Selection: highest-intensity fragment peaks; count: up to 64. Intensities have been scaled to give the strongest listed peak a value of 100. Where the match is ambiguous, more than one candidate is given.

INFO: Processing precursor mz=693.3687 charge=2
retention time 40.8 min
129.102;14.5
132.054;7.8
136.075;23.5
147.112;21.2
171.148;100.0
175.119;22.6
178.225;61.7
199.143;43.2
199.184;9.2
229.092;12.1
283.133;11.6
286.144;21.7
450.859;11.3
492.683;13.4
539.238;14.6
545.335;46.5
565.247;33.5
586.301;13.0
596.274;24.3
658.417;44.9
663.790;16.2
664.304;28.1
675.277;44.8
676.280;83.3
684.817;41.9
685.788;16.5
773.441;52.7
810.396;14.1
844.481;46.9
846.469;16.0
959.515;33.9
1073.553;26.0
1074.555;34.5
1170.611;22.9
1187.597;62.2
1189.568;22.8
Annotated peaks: 129.102 -> y1-H2O, 147.112 -> y1, 171.148 -> a2, 199.143 -> b2, 286.144 -> internal-DIG, 545.335 -> y5, 596.274 -> b6-NH3, 658.417 -> y6, 773.441 -> y7, 844.481 -> y8, 959.515 -> y9, 1073.553 -> y10, 1074.555 -> y10 iso1, 1187.597 -> y11
Match: VVNNDADIGDLLK
Probability correct: 99%
Mods: none
Calculated monoisotopic mass: 1384.7198 Da
Mass error: +2.2 ppm
Cleavages seen: 8 of 12
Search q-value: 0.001
Measured neutral mass: 1384.723 Da
Order taken from the database: G9-L12

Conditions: Taxon: Pyropia haitanensis. Conditions of this sample: material: thalli; treatment: desiccation to 5% relative water content. The digest was prepared with trypsin. The mass spectrometer used was Orbitrap Fusion Lumos, with HCD as the fragmentation method.